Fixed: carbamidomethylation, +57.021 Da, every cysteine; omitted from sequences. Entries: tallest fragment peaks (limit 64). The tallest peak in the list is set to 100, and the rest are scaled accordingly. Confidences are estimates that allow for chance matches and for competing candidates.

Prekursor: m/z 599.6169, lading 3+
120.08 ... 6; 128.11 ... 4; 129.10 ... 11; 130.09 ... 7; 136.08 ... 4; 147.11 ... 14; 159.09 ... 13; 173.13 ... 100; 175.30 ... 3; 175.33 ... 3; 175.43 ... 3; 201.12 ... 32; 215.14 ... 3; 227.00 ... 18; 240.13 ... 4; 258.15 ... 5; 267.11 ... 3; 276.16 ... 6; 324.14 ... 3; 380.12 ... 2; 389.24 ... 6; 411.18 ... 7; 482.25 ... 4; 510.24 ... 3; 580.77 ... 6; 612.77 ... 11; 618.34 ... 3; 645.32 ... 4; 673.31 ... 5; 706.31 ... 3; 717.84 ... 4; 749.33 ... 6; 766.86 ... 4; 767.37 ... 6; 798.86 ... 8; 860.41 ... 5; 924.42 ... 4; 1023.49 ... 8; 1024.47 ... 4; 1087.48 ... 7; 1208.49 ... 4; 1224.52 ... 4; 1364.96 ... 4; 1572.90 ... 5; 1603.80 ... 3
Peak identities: 173.13: a2, 201.12: b2, 147.11: y1, 159.09: imm(W), 612.77: y9²⁺, 129.10: y1-H2O, 798.86: y12²⁺, 1087.48: y8, 411.18: SWH internal, 130.09: y1-NH3, 276.16: y2, 767.37: y12-CH4SO²⁺+i, 389.24: y3, 749.33: y11²⁺, 580.77: y9-CH4SO²⁺, 258.15: y2-H2O, 136.08: imm(Y), 766.86: y12-CH4SO²⁺, 924.42: y7, 510.24: VSWH internal, 324.14: WH internal
Best hit: SLVSWHYCM[Oxidation]IDIEK
Certainty: confident
Alternative assignments: n/a
PTMs: oxidation on M9; Elemental formula: C80H121N19O24S2; Calculated mass: 1795.8273 Da; Precursor mass error: +0.9 ppm; Intensity explained: 71%; Bonds covered: 8 of 13; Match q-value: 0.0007; From protein: Desmoplakin (DSP, P15924); Organism: Homo sapiens; Precursor neutral mass: 1795.829 Da; Stretches of unproven order: S1-L2, S4-W5, C8-D11

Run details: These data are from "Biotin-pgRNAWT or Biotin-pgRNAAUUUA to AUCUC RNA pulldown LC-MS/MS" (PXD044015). Sample organism: Homo sapiens. Sample details: material: cell lysate; extract: RNA pulldown eluate (biotinylated pgRNA bait). The digest was prepared with trypsin. These are HCD spectra acquired on Orbitrap Exploris 480.